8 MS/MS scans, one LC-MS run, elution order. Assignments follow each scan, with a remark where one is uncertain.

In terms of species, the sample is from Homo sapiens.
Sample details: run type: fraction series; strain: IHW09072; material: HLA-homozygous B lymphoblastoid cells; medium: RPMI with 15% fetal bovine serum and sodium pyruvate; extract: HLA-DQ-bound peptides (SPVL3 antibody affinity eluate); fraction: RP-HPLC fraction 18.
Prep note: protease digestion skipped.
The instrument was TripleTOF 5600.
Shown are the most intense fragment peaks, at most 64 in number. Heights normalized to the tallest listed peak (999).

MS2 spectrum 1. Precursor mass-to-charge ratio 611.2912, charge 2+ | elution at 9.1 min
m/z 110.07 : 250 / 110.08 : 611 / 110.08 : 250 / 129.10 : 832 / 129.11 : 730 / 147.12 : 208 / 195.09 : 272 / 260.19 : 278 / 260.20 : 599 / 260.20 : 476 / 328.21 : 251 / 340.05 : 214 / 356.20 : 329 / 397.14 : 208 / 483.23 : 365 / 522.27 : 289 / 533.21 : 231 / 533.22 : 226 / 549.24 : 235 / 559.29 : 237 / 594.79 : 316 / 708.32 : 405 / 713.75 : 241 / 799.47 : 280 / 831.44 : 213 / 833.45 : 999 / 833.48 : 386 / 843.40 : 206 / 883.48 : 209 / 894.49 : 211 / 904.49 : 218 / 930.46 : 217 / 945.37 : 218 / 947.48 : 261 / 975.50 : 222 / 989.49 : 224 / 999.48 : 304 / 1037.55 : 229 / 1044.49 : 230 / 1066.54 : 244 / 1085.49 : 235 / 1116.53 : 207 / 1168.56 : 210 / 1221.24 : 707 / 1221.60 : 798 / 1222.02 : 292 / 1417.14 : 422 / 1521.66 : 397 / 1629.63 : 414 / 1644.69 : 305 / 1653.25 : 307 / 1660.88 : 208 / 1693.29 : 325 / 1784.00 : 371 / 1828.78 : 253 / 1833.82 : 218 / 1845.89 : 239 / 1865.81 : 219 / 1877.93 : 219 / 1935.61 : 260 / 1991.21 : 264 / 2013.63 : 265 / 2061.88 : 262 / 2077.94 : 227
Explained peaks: none made
Possible sequences: not identified

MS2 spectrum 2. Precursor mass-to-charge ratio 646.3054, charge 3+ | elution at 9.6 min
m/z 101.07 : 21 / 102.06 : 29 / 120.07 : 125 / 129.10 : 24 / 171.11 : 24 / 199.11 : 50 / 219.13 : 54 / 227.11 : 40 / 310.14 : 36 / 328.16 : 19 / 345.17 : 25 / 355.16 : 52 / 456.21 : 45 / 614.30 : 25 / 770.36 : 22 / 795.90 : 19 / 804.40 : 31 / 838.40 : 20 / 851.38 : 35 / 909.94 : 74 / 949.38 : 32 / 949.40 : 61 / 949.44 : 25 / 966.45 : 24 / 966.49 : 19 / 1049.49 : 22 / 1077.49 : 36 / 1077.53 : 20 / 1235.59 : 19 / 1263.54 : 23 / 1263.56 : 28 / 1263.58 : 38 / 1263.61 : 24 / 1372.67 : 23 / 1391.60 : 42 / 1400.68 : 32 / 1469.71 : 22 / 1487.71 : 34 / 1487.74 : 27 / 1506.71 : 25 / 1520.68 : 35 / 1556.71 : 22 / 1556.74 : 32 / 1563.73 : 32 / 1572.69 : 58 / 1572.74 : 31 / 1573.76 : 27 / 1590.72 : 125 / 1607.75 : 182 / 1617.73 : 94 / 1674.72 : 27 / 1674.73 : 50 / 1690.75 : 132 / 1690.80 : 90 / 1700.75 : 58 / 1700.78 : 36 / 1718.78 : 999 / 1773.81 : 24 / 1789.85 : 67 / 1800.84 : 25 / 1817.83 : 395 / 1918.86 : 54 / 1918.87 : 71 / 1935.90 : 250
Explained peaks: 101.07 (imm(Q)) | 120.07 (y1) | 171.11 (a2) | 199.11 (b2) | 219.13 (y2) | 227.11 (internal-PE) | 310.14 (b3-H2O) | 355.16 (internal-PEQ) | 456.21 (b4) | 851.38 (b14-NH3^2) | 1372.67 (a11) | 1400.68 (b11) | 1469.71 (b12-H2O) | 1487.71 (b12) | 1590.72 (b13) | 1690.80 (a14) | 1700.75 (b14-H2O) | 1718.78 (b14) | 1789.85 (a15) | 1800.84 (b15-NH3) | 1817.83 (b15)
Possible sequences:
  TPEQWKSHRSYSCQVT - very high
PTMs: none | Chemical formula: C83H125N25O27S | Calculated monoisotopic mass: 1935.8897 Da

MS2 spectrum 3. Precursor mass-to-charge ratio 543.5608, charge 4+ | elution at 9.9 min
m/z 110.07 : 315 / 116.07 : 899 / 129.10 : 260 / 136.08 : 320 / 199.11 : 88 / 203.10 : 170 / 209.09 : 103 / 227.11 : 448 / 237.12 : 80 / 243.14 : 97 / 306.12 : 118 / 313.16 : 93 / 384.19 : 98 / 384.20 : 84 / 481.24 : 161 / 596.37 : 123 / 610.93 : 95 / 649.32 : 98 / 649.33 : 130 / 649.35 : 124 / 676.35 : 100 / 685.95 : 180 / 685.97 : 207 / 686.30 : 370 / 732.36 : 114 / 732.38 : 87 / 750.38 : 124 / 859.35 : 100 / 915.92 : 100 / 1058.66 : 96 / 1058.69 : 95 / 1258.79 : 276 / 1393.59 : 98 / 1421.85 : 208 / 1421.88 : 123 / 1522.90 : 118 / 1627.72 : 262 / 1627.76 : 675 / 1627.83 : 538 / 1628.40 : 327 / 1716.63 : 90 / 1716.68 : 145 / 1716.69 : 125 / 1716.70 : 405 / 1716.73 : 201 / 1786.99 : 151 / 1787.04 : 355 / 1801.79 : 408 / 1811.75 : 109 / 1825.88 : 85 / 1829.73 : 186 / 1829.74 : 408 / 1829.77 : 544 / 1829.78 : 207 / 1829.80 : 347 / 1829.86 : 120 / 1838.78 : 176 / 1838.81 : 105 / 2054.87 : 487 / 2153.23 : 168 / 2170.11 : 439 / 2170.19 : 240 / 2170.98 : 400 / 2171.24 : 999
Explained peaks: 116.07 (y2-NH3^2) | 136.08 (imm(Y)) | 384.19 (b4) | 481.24 (b5) | 649.33 (b7) | 732.36 (b8-H2O) | 750.38 (b8) | 1058.66 (y9) | 1258.79 (y11) | 1421.85 (y12) | 1522.90 (y13) | 2171.24 (parent)
Possible sequences:
  APSQPPATYSLVNKVKNKKT - high
PTMs: none | Chemical formula: C97H163N27O29 | Calculated monoisotopic mass: 2170.2110 Da

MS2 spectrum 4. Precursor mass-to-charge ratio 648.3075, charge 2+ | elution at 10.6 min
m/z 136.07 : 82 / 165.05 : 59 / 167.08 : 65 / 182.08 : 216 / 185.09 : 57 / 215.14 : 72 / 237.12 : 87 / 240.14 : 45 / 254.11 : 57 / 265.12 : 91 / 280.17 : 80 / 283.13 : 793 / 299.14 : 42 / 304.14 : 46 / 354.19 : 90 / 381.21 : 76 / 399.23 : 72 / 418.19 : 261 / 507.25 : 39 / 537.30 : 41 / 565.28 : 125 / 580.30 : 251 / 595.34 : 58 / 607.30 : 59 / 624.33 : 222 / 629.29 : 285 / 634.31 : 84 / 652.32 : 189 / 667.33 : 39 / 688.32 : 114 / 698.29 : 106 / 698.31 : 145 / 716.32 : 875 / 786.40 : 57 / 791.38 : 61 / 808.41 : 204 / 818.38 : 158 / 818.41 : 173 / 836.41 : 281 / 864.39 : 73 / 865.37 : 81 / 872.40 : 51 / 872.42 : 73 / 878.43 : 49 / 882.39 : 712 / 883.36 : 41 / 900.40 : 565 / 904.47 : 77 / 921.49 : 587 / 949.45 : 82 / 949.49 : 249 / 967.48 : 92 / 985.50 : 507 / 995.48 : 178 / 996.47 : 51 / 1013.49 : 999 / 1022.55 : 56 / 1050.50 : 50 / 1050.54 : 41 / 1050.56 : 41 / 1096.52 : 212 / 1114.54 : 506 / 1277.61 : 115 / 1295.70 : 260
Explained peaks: 136.07 (imm(Y)) | 167.08 (internal-SP-H2O) | 182.08 (y1) | 185.09 (internal-SP) | 215.14 (internal-IT) | 240.14 (b2-CH4SO) | 265.12 (y2-H2O) | 283.13 (y2) | 299.14 (internal-PNS) | 304.14 (b2) | 354.19 (b3-CH4SO) | 399.23 (internal-PSIT) | 418.19 (b3) | 507.25 (b9^2) | 565.28 (b5-CH4SO) | 580.30 (y5) | 629.29 (b5) | 652.32 (b6-CH4SO) | 667.33 (y6) | 688.32 (a6) | 698.31 (b6-H2O) | 716.32 (b6) | 836.41 (b8-CH4SO) | 872.40 (a8) | 878.43 (y8) | 882.39 (b8-H2O) | 883.36 (b8-NH3) | 900.40 (b8) | 949.49 (b9-CH4SO) | 985.50 (a9) | 995.48 (b9-H2O) | 996.47 (b9-NH3) | 1013.49 (b9) | 1050.54 (b10-CH4SO) | 1096.52 (b10-H2O) | 1114.54 (b10)
Possible sequences:
  RM[Oxidation]NPNSPSITY - very high
PTMs: oxidation on M2 | Chemical formula: C54H86N16O19S | Calculated monoisotopic mass: 1294.5976 Da

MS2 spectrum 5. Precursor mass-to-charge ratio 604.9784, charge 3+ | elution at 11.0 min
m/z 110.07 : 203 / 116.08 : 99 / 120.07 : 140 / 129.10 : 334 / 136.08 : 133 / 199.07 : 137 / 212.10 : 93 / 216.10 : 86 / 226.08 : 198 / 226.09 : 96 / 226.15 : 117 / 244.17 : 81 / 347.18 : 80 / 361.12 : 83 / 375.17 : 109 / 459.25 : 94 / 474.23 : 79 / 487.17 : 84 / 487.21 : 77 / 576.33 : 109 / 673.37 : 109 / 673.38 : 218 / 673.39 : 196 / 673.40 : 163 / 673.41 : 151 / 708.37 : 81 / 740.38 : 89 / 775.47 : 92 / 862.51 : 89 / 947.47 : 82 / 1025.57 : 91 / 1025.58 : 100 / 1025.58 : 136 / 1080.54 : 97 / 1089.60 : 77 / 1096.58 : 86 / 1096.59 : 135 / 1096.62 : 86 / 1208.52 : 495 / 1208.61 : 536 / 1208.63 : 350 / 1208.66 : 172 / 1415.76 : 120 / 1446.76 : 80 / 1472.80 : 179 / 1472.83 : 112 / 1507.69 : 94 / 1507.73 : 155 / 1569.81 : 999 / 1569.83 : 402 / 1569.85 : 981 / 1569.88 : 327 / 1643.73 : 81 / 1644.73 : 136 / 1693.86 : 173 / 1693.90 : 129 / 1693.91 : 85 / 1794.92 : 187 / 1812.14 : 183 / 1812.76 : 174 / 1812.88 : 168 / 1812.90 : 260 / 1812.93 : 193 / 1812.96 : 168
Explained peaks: 129.10 (y1-H2O) | 136.08 (imm(Y)) | 216.10 (a2) | 226.08 (b2-H2O) | 576.33 (y6) | 708.37 (y14^2) | 775.47 (y8) | 862.51 (y9) | 1025.57 (y10) | 1096.59 (y11) | 1415.76 (y14) | 1472.80 (y15) | 1569.83 (y16) | 1812.93 (parent)
Possible sequences:
  ENPGGYVAYSKAATVTGK - high
PTMs: none | Chemical formula: C80H125N21O27 | Calculated monoisotopic mass: 1811.9054 Da

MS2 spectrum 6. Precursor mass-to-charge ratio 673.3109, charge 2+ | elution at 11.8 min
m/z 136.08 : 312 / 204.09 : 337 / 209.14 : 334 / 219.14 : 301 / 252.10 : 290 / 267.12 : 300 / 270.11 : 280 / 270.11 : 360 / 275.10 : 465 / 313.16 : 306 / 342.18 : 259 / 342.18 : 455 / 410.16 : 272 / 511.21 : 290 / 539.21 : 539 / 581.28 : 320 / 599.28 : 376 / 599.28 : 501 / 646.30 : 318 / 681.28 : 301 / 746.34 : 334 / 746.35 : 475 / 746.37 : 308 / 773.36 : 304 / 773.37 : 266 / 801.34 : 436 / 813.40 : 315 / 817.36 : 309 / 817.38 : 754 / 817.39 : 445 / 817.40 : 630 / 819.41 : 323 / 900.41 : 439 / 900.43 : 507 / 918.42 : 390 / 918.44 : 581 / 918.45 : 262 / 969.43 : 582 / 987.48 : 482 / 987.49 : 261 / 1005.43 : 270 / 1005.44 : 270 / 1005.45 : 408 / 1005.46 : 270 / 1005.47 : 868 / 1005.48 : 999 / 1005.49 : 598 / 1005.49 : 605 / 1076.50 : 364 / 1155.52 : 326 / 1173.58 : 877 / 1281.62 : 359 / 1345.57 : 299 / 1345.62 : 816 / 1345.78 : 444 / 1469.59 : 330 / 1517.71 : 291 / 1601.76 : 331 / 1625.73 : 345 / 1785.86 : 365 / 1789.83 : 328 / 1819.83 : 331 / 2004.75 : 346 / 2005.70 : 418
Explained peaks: 252.10 (b3-H2O) | 270.11 (b3) | 313.16 (internal-GPAS) | 342.18 (y3) | 511.21 (b6-H2O) | 581.28 (y5-H2O) | 599.28 (y5) | 746.35 (y6) | 817.39 (y7) | 900.43 (y8-H2O) | 918.44 (y8) | 1005.46 (y9) | 1076.50 (y10) | 1173.58 (y11) | 1345.62 (parent)
Possible sequences:
  DGPASTAFQEHVS - very high
PTMs: none | Chemical formula: C57H84N16O22 | Calculated monoisotopic mass: 1344.5946 Da

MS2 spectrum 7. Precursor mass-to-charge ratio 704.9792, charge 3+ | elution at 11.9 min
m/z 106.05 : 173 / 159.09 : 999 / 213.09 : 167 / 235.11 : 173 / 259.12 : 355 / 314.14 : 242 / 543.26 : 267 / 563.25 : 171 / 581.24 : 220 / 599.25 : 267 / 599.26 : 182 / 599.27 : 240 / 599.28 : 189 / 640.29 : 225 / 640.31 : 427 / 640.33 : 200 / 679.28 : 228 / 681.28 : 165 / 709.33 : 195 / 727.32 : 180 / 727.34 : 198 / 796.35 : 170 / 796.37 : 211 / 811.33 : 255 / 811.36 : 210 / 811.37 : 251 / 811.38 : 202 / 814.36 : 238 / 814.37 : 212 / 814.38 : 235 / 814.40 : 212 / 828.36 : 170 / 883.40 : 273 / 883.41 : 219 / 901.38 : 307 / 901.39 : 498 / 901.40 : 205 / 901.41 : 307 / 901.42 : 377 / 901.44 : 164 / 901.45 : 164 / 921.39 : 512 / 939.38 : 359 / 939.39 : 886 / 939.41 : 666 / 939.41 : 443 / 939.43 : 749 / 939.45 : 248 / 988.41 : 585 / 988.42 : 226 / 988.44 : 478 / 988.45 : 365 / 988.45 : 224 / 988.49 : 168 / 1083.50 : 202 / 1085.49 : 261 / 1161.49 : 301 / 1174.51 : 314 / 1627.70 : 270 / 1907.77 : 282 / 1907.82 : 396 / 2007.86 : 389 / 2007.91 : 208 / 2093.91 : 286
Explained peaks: 106.05 (y1) | 159.09 (imm(W)) | 314.14 (internal-SPE) | 543.26 (y5) | 599.26 (b6) | 640.31 (y6) | 709.33 (y7-H2O) | 727.34 (y7) | 796.37 (y8-H2O) | 811.36 (b8) | 814.37 (y8) | 883.40 (y9-H2O) | 901.40 (y9) | 921.39 (b9-H2O) | 939.41 (b9) | 988.44 (y10) | 1174.51 (y11) | 2007.86 (b19)
Possible sequences:
  TPSPESPDQWSSSSPHSNVS - very high
PTMs: none | Chemical formula: C88H129N25O36 | Calculated monoisotopic mass: 2111.9032 Da

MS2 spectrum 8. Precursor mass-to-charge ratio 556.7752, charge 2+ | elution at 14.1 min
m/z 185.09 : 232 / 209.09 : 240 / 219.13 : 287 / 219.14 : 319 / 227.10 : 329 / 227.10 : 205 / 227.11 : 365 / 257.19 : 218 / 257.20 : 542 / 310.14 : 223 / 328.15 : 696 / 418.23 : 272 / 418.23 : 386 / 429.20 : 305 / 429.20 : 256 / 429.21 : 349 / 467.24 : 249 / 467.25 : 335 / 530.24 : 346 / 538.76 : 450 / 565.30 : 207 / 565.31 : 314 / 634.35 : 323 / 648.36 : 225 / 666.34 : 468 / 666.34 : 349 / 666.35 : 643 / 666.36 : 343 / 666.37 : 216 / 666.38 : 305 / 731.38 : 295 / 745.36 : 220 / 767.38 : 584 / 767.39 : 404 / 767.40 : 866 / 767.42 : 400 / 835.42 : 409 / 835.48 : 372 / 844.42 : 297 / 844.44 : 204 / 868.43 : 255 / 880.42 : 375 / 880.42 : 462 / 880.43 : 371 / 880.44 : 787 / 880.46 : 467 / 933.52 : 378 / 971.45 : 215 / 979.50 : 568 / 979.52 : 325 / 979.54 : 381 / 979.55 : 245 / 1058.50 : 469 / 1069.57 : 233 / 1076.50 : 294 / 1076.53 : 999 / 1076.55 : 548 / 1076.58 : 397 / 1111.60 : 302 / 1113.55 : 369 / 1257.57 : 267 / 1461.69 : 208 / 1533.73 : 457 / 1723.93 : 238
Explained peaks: 227.10 (b2-H2O) | 328.15 (b3-H2O) | 418.23 (y4) | 429.20 (b4-H2O) | 530.24 (b5-H2O) | 565.30 (y5) | 666.34 (y6) | 767.39 (y7) | 868.43 (y8) | 880.44 (b8) | 979.50 (b9)
Possible sequences:
  [Acetyl]-TTTTTFKGVD - very high
PTMs: acetylation on the N-terminus | Chemical formula: C48H77N11O19 | Calculated monoisotopic mass: 1111.5397 Da